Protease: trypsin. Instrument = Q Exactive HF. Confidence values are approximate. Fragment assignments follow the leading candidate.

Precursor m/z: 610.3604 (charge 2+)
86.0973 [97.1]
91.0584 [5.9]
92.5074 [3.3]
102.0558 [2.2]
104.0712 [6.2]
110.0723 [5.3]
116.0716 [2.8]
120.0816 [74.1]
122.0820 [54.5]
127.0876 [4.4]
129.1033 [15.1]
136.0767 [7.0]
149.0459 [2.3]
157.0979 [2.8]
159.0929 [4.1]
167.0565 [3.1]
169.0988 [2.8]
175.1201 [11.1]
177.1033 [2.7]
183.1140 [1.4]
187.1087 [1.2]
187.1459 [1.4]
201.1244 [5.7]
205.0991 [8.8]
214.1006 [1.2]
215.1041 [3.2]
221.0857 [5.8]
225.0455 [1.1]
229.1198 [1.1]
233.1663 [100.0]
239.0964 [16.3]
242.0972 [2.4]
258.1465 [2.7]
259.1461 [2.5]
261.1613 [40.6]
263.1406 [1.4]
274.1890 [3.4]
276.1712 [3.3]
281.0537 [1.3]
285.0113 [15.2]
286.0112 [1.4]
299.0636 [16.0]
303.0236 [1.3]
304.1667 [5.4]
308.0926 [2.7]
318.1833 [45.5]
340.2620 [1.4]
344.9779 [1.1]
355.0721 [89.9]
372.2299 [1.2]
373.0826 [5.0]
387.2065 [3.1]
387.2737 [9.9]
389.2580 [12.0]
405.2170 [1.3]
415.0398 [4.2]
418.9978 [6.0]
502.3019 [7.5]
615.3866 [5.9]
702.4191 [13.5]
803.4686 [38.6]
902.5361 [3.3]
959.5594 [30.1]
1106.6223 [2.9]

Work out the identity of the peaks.
86.10: imm(L/I), 120.08: imm(F), 129.10: internal GV-CO, 157.10: internal GV, 175.12: y1, 177.10: internal FG-CO, 183.11: internal VT-H2O, 201.12: internal VT, 205.10: internal FG, 229.12: internal LD, 233.17: a2, 258.15: internal GVT, 261.16: b2, 274.19: y2, 304.17: internal FGV, 318.18: b3, 387.27: y3, 405.22: internal FGVT, 502.30: y4, 615.39: y5, 702.42: y6, 803.47: y7, 902.54: y8, 959.56: y9, 1106.62: y10

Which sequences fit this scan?
IFGVTSLDIVR (prob. 99%)

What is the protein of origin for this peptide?
Malate dehydrogenase, mitochondrial (8028863, B7PH44, Ixodes scapularis), residues 170 to 180.

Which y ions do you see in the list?
y1, y2, y3, y4, y5, y6, y7, y8, y9 and y10.

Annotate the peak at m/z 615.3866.
Peak at m/z 615.3866, assigned y5: the last 5 residues (LDIVR), charge 1+.

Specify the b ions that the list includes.
b2 and b3.